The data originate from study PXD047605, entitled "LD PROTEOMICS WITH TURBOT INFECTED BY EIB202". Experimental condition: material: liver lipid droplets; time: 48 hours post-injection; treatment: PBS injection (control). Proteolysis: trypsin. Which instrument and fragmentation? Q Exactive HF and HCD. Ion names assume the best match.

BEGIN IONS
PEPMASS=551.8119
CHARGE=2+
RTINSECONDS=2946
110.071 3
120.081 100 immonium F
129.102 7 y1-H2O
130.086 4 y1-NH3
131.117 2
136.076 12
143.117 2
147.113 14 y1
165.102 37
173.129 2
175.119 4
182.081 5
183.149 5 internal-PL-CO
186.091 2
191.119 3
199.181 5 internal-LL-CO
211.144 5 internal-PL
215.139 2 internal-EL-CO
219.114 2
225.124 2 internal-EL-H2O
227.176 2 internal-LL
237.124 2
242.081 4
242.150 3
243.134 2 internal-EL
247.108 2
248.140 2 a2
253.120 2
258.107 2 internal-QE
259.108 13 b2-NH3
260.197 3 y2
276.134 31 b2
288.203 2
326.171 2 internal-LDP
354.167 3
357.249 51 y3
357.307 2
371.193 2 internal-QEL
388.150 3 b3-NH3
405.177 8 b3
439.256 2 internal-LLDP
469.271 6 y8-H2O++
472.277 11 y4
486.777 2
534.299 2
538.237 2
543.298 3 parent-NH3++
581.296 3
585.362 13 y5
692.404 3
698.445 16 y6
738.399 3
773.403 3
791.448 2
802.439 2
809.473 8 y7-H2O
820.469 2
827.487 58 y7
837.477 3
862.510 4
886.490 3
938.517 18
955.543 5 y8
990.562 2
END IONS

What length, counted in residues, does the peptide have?
It has 9 residues.

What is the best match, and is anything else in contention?
FQELLDPLK, probability 99%

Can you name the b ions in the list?
b2 and b3.

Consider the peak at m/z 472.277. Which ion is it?
The signal at m/z 472.277 is annotated y4: the last 4 residues (DPLK), charge 1+.

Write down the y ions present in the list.
y1, y2, y3, y4, y5, y6, y7 and y8.

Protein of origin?
Spectrin beta chain (SMAX5B_021566, A0A2U9BN63), residues 1552 to 1560 (other genes whose proteins hold it: 2).